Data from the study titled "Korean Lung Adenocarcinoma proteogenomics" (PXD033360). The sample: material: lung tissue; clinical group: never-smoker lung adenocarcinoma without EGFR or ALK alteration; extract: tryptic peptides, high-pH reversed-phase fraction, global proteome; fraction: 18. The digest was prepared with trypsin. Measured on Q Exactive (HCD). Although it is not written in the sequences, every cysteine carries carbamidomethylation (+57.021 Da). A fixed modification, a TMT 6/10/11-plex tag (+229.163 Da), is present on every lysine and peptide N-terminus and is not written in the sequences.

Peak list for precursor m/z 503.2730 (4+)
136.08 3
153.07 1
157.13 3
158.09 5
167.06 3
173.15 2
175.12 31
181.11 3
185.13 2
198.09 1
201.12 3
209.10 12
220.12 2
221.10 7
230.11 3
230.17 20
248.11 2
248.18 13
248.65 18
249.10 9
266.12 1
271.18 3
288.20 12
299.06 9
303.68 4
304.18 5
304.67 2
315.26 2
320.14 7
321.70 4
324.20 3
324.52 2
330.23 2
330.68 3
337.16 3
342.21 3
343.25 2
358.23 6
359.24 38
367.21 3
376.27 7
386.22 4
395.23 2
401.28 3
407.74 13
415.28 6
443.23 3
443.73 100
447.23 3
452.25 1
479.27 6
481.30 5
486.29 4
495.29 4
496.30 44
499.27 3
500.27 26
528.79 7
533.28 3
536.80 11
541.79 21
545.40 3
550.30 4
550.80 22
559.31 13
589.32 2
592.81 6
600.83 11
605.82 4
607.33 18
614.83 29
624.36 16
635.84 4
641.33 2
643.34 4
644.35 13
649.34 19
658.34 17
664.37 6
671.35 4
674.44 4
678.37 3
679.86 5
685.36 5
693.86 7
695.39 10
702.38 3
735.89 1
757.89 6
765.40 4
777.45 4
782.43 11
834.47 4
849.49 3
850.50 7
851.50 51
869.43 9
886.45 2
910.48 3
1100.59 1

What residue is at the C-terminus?
Arginine (R).

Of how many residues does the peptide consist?
15 residues long.

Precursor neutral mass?
2009.063 Da = 4 × (m/z − 1.00728).

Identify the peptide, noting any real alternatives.
QQREDITQSAQHALR (99%)

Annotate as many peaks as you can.
157.13	internal-AL-CO
158.09	y1-NH3
175.12	y1
181.11	internal-HA-CO
185.13	internal-AL
209.10	internal-HA
230.11	internal-TQ
230.17	intact tag
248.65	y4²⁺
266.12	internal-QH
271.18	y2-NH3
288.20	y2
321.70	b3²⁺
330.23	a1
337.16	internal-AQH
342.21	y3-NH3
358.23	b1
359.24	y3
386.22	b4²⁺
443.73	b5²⁺
447.23	y8-NH3²⁺
479.27	y4-NH3
486.29	b2
496.30	y4
500.27	b6²⁺
541.79	b7-H2O²⁺
550.80	b7²⁺
605.82	b8-H2O²⁺
607.33	y5-NH3
614.83	b8²⁺
624.36	y5
649.34	b9-H2O²⁺
658.34	b9²⁺
678.37	y6-NH3
693.86	b10²⁺
695.39	y6
757.89	b11²⁺
765.40	y7-NH3
782.43	y7
869.43	b5-NH3
910.48	y8
1100.59	b7

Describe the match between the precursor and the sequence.
The m/z calculates to 503.2724, so the error is +1.2 ppm.